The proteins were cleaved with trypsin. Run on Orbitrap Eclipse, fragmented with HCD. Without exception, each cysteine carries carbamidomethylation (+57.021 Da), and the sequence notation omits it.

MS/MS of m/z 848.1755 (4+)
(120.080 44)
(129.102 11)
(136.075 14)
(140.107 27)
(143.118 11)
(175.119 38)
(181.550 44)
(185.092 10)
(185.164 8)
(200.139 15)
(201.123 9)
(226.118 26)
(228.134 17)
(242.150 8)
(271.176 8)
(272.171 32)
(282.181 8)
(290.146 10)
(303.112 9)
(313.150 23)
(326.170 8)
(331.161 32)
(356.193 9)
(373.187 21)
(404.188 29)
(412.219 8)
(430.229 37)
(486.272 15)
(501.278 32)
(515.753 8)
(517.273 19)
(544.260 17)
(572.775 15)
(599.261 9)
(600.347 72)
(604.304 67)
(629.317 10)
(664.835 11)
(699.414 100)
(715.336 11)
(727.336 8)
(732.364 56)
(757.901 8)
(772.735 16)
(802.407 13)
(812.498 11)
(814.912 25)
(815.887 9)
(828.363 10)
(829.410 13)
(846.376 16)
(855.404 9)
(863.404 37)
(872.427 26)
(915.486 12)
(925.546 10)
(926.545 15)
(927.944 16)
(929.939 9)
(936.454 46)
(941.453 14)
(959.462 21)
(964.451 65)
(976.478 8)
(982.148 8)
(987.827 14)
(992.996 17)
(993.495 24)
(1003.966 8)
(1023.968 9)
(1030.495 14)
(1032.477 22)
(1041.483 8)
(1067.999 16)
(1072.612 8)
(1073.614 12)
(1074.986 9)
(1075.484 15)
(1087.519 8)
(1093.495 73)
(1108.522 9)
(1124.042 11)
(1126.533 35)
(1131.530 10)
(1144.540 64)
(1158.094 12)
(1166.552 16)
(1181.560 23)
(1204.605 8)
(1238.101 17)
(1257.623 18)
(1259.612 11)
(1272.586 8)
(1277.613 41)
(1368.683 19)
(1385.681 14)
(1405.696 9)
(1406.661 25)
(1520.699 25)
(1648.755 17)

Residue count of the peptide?
29 residues long.

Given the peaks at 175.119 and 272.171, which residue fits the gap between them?
The residue matching the gap of 97.052 is proline (P), residue mass 97.053.

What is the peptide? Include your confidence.
TTQVPQFILDDFIQN[+0.9840]DRAAECNIVVTQPR (95%)

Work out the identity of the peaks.
Imm-F (120.08) | y1 (175.12) | b2-H2O (185.09) | y2 (272.17) | b3-H2O (313.15) | b3 (331.16) | internal-PQF (373.19) | b4-H2O (412.22) | b4 (430.23) | internal-PQFI (486.27) | y4 (501.28) | y5 (600.35) | y6 (699.41) | b7 (802.41) | y7 (812.50) | y14(2+) (814.91) | y15(2+) (872.43) | b8 (915.49) | y8 (926.55) | y16-NH3(2+) (927.94) | y16(2+) (936.45) | y17(2+) (993.00) | y17(2+) 13C (993.50) | y19(2+) (1124.04) | y20(2+) (1181.56) | y21(2+) (1238.10) | b12 (1405.70)